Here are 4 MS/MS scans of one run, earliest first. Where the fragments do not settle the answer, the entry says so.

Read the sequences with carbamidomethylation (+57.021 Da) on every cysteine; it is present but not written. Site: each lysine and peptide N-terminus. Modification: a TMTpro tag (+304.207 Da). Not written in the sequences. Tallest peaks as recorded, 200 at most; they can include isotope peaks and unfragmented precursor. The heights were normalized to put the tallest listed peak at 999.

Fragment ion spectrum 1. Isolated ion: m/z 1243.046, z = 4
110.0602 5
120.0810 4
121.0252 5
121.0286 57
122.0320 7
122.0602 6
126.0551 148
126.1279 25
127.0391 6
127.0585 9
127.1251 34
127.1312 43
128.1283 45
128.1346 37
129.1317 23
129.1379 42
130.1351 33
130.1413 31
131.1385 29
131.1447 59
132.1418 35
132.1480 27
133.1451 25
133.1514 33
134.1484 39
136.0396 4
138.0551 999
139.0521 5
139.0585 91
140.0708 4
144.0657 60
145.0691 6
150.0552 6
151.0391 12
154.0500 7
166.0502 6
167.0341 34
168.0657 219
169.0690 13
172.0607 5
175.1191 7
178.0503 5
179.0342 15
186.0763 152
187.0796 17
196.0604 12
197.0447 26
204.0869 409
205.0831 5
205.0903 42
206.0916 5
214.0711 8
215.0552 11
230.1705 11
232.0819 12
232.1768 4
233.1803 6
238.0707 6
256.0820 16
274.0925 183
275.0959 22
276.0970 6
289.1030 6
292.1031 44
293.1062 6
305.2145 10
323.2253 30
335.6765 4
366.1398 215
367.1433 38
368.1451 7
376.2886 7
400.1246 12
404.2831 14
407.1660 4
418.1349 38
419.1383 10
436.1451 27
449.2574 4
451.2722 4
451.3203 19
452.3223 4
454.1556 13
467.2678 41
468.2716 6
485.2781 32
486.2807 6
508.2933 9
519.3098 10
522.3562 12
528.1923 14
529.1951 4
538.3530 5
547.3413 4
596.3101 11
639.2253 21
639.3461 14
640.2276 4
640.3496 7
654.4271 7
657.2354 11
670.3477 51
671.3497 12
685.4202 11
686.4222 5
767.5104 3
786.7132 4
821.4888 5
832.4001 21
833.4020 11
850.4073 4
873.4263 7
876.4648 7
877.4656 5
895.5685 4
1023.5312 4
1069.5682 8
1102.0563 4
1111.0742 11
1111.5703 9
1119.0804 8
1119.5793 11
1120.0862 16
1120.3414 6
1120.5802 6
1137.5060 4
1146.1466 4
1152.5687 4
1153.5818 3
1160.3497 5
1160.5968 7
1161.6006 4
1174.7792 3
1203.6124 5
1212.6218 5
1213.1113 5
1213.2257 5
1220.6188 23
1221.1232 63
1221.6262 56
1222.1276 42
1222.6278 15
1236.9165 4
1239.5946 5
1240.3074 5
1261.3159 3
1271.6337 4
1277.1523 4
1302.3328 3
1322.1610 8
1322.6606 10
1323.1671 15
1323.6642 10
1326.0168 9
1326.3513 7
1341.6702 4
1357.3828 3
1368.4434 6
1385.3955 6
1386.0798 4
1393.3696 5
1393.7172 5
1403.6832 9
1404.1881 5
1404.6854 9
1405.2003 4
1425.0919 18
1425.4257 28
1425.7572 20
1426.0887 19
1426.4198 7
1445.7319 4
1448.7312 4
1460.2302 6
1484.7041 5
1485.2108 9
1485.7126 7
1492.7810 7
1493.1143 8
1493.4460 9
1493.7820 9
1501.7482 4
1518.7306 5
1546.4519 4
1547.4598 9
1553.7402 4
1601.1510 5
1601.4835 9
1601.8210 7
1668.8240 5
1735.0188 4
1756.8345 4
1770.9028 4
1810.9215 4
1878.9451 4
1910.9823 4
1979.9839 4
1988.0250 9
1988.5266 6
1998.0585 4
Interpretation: no confident match

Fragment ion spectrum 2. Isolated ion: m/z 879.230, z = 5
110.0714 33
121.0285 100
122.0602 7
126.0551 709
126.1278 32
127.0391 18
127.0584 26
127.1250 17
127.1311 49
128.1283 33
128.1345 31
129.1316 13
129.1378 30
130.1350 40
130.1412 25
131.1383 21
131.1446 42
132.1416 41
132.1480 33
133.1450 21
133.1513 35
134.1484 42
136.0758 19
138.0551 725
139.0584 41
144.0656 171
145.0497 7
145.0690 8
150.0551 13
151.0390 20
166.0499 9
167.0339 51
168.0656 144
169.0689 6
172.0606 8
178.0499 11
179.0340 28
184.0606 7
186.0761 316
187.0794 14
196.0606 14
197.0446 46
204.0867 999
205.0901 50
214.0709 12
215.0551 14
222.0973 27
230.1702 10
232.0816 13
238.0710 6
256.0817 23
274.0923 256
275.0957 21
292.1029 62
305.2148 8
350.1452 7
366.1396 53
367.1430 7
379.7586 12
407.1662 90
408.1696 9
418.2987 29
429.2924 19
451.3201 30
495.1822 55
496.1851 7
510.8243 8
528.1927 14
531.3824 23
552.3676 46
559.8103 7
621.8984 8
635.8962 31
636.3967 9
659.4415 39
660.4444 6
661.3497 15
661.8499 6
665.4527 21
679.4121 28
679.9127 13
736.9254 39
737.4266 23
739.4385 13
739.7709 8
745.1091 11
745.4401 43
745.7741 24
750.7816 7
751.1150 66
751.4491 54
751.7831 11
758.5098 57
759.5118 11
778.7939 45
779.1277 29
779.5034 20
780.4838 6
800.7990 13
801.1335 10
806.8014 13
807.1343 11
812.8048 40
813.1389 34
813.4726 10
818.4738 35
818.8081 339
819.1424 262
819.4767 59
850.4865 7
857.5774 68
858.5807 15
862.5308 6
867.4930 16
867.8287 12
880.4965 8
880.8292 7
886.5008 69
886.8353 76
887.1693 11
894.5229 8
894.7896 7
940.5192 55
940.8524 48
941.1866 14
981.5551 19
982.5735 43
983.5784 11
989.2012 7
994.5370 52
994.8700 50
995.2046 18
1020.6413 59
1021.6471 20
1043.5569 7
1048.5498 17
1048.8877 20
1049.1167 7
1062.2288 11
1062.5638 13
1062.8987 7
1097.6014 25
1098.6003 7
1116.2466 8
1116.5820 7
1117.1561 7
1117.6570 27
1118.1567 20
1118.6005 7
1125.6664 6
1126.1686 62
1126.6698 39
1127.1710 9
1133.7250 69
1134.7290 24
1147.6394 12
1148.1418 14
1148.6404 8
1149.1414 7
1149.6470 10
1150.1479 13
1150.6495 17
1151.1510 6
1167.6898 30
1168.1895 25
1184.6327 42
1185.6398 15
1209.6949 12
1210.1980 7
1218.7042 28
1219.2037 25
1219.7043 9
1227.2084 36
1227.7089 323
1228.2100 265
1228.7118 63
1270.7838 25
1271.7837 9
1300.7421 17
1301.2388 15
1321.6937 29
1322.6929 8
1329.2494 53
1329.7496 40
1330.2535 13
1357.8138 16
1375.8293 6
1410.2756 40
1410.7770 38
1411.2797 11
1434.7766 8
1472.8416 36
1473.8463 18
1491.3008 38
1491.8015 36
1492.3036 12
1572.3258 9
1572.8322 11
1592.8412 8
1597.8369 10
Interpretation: unknown

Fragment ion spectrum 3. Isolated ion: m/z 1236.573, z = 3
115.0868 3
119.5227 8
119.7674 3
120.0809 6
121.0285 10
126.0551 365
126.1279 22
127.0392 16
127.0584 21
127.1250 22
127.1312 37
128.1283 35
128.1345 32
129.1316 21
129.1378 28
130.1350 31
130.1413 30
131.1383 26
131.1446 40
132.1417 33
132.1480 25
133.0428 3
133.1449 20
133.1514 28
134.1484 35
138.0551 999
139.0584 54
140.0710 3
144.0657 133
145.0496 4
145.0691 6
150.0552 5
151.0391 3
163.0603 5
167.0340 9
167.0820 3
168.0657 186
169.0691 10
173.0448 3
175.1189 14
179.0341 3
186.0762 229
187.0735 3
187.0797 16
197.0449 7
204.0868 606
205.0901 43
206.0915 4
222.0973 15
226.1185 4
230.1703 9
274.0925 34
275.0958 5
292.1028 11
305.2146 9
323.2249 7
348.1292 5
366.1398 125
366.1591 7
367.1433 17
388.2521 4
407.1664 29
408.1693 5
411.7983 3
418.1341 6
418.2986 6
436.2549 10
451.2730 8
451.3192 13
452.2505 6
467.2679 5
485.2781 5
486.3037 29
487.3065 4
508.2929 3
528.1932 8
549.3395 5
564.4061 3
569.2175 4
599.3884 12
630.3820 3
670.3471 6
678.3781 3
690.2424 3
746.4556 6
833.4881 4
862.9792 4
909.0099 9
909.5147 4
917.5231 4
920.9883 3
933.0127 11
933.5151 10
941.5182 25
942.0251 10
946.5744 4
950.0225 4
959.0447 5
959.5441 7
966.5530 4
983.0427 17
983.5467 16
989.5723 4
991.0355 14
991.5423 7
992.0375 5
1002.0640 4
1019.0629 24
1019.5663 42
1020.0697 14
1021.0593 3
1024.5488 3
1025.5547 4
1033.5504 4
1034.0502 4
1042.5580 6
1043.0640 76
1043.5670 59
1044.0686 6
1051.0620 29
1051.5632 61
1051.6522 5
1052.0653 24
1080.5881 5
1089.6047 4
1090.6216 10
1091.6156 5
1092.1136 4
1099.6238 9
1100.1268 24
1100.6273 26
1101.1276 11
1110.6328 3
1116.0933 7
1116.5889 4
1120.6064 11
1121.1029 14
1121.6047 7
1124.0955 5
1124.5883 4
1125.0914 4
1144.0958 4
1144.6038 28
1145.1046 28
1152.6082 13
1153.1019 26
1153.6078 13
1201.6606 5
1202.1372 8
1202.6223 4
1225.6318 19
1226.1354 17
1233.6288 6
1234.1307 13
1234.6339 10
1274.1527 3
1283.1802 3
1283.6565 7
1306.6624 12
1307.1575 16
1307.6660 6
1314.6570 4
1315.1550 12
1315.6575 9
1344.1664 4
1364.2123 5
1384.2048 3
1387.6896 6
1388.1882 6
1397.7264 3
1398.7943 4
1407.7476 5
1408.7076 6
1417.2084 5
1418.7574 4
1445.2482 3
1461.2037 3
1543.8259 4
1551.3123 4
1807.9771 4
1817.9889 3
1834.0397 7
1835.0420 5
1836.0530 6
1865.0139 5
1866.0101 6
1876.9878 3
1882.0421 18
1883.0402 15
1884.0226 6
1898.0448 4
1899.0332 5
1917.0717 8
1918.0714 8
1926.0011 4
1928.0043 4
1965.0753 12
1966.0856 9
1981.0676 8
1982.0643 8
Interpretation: MIENGSLSFLPTLR, glycosylated (about 1826 Da of glycan, composition uncertain) (confidence 90%)
Marked peaks: 175.1189 y1, 486.3037 y4, 599.3884 y5, 1090.6216 y10, 138.0551 ox HexNAc fragment, 144.0657 ox HexNAc fragment, 168.0657 ox HexNAc-2H2O, 186.0762 ox HexNAc-H2O, 204.0868 ox HexNAc, 366.1398 ox HexHexNAc, 941.5182 Y0²⁺, 1043.0640 Y1²⁺, 1144.6038 Y2²⁺, 1225.6318 Y3²⁺, 1306.6624 Y4²⁺, 1882.0421 Y0, 305.2146 whole tag, 126.1279 reporter ion, 127.1250 reporter ion, 127.1312 reporter ion, 128.1283 reporter ion, 128.1345 reporter ion, 129.1316 reporter ion, 129.1378 reporter ion, 130.1350 reporter ion, 130.1413 reporter ion, 131.1383 reporter ion, 131.1446 reporter ion, 132.1417 reporter ion, 132.1480 reporter ion, 133.1449 reporter ion, 133.1514 reporter ion, 134.1484 reporter ion, 139.0584 ox HexNAc fragment+i, 145.0691 ox HexNAc fragment+i, 169.0691 ox HexNAc-2H2O+i, 187.0797 ox HexNAc-H2O+i, 205.0901 ox HexNAc+i, 206.0915 ox HexNAc+2i, 367.1433 ox HexHexNAc+i, 487.3065 y4+i, 942.0251 Y0²⁺+i, 1043.5670 Y1²⁺+i, 1044.0686 Y1²⁺+2i, 1091.6156 y10+i, 1145.1046 Y2²⁺+i, 1226.1354 Y3²⁺+i, 1307.1575 Y4²⁺+i, 1307.6660 Y4²⁺+2i, 1883.0402 Y0+i

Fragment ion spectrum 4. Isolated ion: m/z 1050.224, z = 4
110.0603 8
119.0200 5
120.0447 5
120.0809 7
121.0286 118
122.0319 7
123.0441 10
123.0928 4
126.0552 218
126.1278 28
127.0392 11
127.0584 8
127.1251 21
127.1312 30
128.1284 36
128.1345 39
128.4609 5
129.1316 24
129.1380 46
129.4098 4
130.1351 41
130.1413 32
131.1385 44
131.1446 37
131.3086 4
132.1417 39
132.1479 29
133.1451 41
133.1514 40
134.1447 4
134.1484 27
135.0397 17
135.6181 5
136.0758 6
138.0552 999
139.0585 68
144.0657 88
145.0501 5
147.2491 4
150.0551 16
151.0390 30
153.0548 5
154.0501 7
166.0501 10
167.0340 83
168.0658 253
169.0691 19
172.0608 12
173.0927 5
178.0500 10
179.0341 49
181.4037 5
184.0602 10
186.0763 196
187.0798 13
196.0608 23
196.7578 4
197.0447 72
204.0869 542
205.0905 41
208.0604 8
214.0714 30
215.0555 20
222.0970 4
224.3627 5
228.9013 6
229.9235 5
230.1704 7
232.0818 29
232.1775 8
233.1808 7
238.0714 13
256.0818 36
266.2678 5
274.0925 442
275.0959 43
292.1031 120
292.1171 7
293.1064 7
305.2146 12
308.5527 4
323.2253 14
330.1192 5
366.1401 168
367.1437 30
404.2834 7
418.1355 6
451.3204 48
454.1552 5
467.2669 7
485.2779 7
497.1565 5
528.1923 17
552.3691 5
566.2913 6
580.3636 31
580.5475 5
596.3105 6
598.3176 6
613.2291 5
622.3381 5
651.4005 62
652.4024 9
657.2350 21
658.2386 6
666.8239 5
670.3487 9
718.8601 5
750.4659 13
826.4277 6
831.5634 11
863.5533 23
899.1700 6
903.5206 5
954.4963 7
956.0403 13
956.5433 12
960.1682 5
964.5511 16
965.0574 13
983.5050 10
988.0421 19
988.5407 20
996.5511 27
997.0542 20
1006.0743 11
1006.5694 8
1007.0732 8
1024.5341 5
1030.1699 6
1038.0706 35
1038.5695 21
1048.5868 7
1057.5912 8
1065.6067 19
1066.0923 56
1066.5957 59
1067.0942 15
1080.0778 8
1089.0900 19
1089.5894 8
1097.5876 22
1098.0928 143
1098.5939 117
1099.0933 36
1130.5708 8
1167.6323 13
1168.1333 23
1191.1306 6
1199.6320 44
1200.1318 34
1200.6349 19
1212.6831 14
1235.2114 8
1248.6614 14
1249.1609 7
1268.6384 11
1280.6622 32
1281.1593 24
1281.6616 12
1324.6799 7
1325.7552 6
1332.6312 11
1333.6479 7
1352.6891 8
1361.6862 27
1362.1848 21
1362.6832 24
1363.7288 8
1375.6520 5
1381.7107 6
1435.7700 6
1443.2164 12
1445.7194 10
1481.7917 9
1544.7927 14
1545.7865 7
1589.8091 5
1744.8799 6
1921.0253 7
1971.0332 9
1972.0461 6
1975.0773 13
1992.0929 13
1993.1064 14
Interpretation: N(HexNAc4Hex5NeuAc2)M(ox)TLFSDLVAEK at M+1 (confidence 90%)
Explained intensity: 71%
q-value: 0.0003
Stretches of unproven order: N1-L4, S6-D7
Marked peaks: 451.3204 y1, 580.3636 y2, 651.4005 y3, 750.4659 y4, 863.5533 y5, 1065.6067 y7, 1212.6831 y8, 138.0552 ox HexNAc fragment, 144.0657 ox HexNAc fragment, 168.0658 ox HexNAc-2H2O, 186.0763 ox HexNAc-H2O, 204.0869 ox HexNAc, 274.0925 ox NeuAc-H2O, 292.1031 ox NeuAc, 366.1401 ox HexHexNAc, 528.1923 ox Hex2HexNAc, 657.2350 ox HexHexNAcNeuAc, 996.5511 Y0²⁺, 1098.0928 Y1²⁺, 1199.6320 Y2²⁺, 1280.6622 Y3²⁺, 1361.6862 Y4²⁺, 1992.0929 Y0, 305.2146 whole tag, 126.1278 reporter ion, 127.1251 reporter ion, 127.1312 reporter ion, 128.1284 reporter ion, 128.1345 reporter ion, 129.1316 reporter ion, 129.1380 reporter ion, 130.1351 reporter ion, 130.1413 reporter ion, 131.1385 reporter ion, 131.1446 reporter ion, 132.1417 reporter ion, 132.1479 reporter ion, 133.1451 reporter ion, 133.1514 reporter ion, 134.1447 reporter ion, 134.1484 reporter ion, 139.0585 ox HexNAc fragment+i, 169.0691 ox HexNAc-2H2O+i, 187.0798 ox HexNAc-H2O+i, 205.0905 ox HexNAc+i, 275.0959 ox NeuAc-H2O+i, 293.1064 ox NeuAc+i, 367.1437 ox HexHexNAc+i, 652.4024 y3+i, 658.2386 ox HexHexNAcNeuAc+i, 997.0542 Y0²⁺+i, 1098.5939 Y1²⁺+i, 1099.0933 Y1²⁺+2i, 1200.1318 Y2²⁺+i, 1200.6349 Y2²⁺+2i, 1281.1593 Y3²⁺+i, 1281.6616 Y3²⁺+2i, 1362.1848 Y4²⁺+i, 1362.6832 Y4²⁺+2i, 1993.1064 Y0+i

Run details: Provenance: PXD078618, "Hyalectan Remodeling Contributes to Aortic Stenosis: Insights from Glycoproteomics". Organism(s): Homo sapiens. Recorded for this sample: material: aortic valve leaflet; extract: guanidine HCl extract, glycopeptide enriched (HILIC-Z); multiplexed groups: control valve, noncalcified and calcified regions of diseased valve, pooled reference. The digest was prepared with trypsin. The mass spectrometer used was Orbitrap Ascend, with HCD as the fragmentation method.